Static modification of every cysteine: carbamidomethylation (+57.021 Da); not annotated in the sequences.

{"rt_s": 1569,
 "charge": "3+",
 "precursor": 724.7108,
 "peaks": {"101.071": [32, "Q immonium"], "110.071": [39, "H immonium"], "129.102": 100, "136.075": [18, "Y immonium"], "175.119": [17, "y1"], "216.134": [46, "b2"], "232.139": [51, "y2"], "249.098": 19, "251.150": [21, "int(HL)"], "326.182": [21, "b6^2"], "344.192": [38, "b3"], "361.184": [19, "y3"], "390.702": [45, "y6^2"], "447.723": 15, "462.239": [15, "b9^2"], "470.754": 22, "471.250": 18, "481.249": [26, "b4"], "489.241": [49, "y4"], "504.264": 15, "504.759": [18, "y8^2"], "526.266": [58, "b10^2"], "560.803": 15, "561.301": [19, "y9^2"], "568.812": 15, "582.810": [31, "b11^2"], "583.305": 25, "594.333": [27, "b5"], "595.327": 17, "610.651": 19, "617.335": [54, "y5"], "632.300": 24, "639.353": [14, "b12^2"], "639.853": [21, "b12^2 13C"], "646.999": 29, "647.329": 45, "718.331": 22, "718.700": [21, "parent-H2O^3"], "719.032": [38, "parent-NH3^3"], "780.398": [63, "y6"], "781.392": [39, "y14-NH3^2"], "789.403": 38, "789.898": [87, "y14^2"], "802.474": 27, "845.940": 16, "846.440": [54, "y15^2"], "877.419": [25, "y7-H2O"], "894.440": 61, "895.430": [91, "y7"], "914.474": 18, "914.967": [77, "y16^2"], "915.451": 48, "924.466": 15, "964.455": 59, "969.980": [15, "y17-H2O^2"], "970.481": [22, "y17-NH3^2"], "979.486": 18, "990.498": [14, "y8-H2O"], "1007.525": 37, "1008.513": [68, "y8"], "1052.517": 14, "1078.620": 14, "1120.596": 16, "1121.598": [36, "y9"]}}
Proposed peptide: SKQHLGGSQQLLN[Deamidated]YKQEGR - 0.95
Calculated monoisotopic mass: 2171.1083 Da
Precursor error: +1.0 ppm
Explained intensity: 63%
Cleavages seen: 15 of 18
Source protein: Semenogelin-2 (SEMG2, Q02383)
Location: 96-114
Taxon: Homo sapiens
Neutral mass: 2171.111 Da

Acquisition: The biological material was derived from Homo sapiens. Conditions of this sample: material: ejaculated spermatozoa. The sample was digested using trypsin. These are HCD spectra.